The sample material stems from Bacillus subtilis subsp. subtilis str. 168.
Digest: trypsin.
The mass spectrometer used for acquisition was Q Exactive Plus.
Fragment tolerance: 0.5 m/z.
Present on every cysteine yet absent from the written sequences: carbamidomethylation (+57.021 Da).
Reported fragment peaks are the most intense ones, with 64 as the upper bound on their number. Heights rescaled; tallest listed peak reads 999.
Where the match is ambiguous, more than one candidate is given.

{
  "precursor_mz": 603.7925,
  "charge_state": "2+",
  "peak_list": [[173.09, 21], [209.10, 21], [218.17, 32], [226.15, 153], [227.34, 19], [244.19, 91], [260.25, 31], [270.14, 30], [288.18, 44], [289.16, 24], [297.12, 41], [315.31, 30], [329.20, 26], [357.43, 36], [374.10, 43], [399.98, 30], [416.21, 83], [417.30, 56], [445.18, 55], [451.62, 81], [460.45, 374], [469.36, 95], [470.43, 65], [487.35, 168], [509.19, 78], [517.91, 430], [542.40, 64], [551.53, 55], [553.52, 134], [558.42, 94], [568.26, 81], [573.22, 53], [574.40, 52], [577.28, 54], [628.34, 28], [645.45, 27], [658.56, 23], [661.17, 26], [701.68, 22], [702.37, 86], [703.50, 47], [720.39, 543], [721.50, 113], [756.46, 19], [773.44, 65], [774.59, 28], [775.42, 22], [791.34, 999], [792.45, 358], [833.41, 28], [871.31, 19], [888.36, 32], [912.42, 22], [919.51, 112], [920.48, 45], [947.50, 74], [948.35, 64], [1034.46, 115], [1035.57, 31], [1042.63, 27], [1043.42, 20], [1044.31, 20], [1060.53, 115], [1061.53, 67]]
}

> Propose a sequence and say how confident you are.
  TADKAEGCNIK (prob. 99%)

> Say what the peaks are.
173.09: b2, 244.19: b5++, 270.14: b3-H2O, 288.18: b3, 374.10: y3, 416.21: b4, 460.45: y8++, 469.36: b5-H2O, 487.35: b5, 517.91: y9++, 553.52: y10++, 702.37: y6-H2O, 703.50: y6-H2O M+1, 720.39: y6, 721.50: y6 M+1, 773.44: y7-H2O, 774.59: y7-H2O M+1, 791.34: y7, 792.45: y7 M+1, 833.41: b8, 919.51: y8, 920.48: y8 M+1, 947.50: b9, 1034.46: y9, 1035.57: y9 M+1, 1042.63: b10-H2O, 1060.53: b10, 1061.53: b10 M+1

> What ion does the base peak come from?
The peak at m/z 791.34 belongs to y7, i.e. the last 7 residues (AEGCNIK), charge 1+.